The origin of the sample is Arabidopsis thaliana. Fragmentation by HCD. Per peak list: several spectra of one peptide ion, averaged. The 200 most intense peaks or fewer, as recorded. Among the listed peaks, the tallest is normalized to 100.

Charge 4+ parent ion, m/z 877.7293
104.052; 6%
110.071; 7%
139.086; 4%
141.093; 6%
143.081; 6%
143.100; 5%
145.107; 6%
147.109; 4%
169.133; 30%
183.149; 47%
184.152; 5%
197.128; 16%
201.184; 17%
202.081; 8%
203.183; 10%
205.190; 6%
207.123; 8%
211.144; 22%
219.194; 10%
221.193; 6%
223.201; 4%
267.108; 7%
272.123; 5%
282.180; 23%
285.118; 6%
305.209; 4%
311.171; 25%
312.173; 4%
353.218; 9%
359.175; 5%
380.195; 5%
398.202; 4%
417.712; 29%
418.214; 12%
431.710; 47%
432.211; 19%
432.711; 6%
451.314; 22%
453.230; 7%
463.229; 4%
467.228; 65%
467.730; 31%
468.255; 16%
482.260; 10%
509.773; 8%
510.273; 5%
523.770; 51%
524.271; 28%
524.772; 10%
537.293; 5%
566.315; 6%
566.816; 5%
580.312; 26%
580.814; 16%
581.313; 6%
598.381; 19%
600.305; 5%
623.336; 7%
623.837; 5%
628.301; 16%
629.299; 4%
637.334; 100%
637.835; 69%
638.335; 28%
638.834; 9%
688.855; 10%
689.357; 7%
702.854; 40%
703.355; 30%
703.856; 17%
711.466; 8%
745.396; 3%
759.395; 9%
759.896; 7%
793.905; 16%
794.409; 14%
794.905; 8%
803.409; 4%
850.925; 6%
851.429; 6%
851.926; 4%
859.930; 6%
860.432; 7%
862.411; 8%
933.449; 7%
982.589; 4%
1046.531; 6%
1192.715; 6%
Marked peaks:
mz,ion
451.314,y1
598.381,y2
711.466,y3
982.589,y6
1192.715,y8
628.301,b2
862.411,b4
431.710,b4 2+
933.449,b5
467.228,b5 2+
1046.531,b6
523.770,b6 2+
580.312,b7 2+
637.334,b8 2+
702.854,b9 2+
759.395,b10 2+
859.930,b12 2+
793.905,b11-H2O 2+
850.925,b12-H2O 2+
600.305,a2
143.081,internal AA
169.133,internal PV-CO
183.149,internal PI-CO
197.128,internal PV
202.081,internal SN
211.144,internal PI
272.123,internal AAE
282.180,internal PIA
311.171,internal NPV
353.218,internal PIAA
359.175,internal INM
398.202,internal SNPV
482.260,internal PIAAE
104.052,Imm-M
110.071,Imm-H
305.209,whole tag
184.152,internal PI-CO isotope
312.173,internal NPV isotope
432.211,b4 2+ isotope
432.711,b4 2+ 2nd isotope
467.730,b5 2+ isotope
524.271,b6 2+ isotope
524.772,b6 2+ 2nd isotope
580.814,b7 2+ isotope
581.313,b7 2+ 2nd isotope
629.299,b2 isotope
637.835,b8 2+ isotope
638.335,b8 2+ 2nd isotope
638.834,b8 2+ 3rd isotope
703.355,b9 2+ isotope
703.856,b9 2+ 2nd isotope
759.896,b10 2+ isotope
794.409,b11-H2O 2+ isotope
794.905,b11-H2O 2+ 2nd isotope
851.429,b12-H2O 2+ isotope
851.926,b12-H2O 2+ 2nd isotope
860.432,b12 2+ isotope
What it could be:
1. (+304.21)-YC(+57.02)PHALINMISNPVNSTVPIAAEIFK(+304.21) | secure, 99%
Modified residues: an iTRAQ 8-plex tag on the N-terminus, carbamidomethylation on C2 and an iTRAQ 8-plex tag on K26; Elemental formula: C145[13C]14H255N39[15N]2O43S2; Calculated monoisotopic mass: 3506.8879 Da; Intensity explained: 81%; Backbone bonds with an ion: 14 of 25; From protein: Malate dehydrogenase 1, mitochondrial (At1g53240, Q9ZP06); Residues: 136-161; Order not fixed by the main ion series: Y1-C2, P3-H4, S11-N12, P13-V18, P19-I20, A21-E23